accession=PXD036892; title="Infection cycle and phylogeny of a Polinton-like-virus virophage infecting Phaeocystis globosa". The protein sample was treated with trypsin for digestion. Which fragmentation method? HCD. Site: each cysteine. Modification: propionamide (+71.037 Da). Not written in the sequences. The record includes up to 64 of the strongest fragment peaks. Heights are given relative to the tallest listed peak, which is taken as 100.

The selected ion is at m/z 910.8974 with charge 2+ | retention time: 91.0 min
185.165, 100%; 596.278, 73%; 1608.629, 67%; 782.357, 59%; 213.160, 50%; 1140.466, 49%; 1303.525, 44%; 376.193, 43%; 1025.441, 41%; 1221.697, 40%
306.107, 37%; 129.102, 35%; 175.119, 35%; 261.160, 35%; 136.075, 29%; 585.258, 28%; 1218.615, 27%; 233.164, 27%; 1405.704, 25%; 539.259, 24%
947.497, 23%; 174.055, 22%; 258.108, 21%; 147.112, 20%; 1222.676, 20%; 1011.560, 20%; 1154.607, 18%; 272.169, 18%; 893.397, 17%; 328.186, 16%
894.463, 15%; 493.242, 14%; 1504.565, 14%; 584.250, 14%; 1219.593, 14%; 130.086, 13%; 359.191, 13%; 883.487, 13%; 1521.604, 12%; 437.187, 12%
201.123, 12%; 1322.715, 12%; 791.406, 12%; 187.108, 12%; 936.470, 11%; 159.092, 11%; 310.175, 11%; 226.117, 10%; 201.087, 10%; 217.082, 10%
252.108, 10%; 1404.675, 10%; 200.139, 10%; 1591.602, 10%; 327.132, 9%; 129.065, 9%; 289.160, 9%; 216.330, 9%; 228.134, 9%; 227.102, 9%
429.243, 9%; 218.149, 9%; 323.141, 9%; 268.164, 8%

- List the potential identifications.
  LVSW(+31.99)YDNEWGYSNR (90%)

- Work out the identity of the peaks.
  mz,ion
136.08,Y immonium
159.09,W immonium
175.12,y1
185.17,a2
187.11,internal VS
213.16,b2
289.16,y2
306.11,internal SW(+31.99)
376.19,y3
539.26,y4
596.28,y5
782.36,y6
893.40,y7-H2O
1025.44,y8
1140.47,y9
1303.53,y10
1504.57,y11-NH3
1521.60,y11
1591.60,y12-NH3
1608.63,y12

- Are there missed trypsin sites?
  No.

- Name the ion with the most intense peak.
  m/z 185.165 is a2: the first 2 residues (LV), charge 1+, minus CO.

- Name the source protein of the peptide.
  Glyceraldehyde-3-phosphate dehydrogenase (PANT1444_LOCUS10262, A0A7S0EMD8, Phaeocystis antarctica), residues 334 to 347 (not unique: other genes encoding it, 2).

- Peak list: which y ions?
  y1, y2, y3, y4, y5, y6, y8, y9, y10, y11 and y12.